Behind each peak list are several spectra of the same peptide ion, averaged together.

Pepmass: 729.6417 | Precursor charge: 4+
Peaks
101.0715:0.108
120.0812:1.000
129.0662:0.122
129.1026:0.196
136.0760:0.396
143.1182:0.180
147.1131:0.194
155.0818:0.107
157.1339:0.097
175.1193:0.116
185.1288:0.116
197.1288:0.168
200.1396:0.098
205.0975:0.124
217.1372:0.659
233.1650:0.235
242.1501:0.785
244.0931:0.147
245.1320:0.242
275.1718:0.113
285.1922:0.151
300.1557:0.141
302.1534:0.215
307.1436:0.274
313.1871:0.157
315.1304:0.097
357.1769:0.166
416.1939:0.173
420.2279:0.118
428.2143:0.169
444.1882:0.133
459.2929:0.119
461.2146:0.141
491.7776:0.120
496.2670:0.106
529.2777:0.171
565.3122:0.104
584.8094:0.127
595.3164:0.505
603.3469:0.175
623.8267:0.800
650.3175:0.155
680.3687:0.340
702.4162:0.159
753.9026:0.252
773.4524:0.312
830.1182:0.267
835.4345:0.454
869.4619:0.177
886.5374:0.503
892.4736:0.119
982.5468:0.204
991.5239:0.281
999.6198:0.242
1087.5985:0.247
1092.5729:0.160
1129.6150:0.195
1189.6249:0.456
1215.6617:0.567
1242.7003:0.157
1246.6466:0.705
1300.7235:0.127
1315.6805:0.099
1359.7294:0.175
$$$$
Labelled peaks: y1 +K at 147.1131, y2 +C[+57.0215] at 307.1436, y3 +L at 420.2279, y5 +TE at 650.3175, y7 +GK at 835.4345, y9 +GV at 991.5239, y9^2+ at 496.2670, y10 +T at 1092.5729, y11 +P at 1189.6249, y11^2+ at 595.3164, y12 +G at 1246.6466, y12^2+ at 623.8267, y13 +L at 1359.7294, y13^2+ at 680.3687, y14^2+ +F at 753.9026, y23^3+ at 830.1182, b2 +AG at 129.0662, b3 +L at 242.1501, b4 +A at 313.1871, b5 +D at 428.2143, y1-H2O at 129.1026, a2 at 101.0715, a4 at 285.1922, int. GP at 155.0818, int. LA-CO at 157.1339, int. LA at 185.1288, int. LAD at 300.1557, int. GLAD at 357.1769, F immonium at 120.0812
Peptide: AGLADPNRPIGSFLFLGPTGVGKTELC[+57.0215]K
Confidence: confident, 99%
Also possible: n/a
Theoretical neutral mass: 2914.5375 Da | Bond coverage: 15 of 27 | Species: Escherichia coli | Residues whose order the peaks leave open: A1-G2, P6-L14, G20-V21, G22-K23, T24-E25

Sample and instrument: The sample originates from Escherichia coli. Dissociation method: HCD.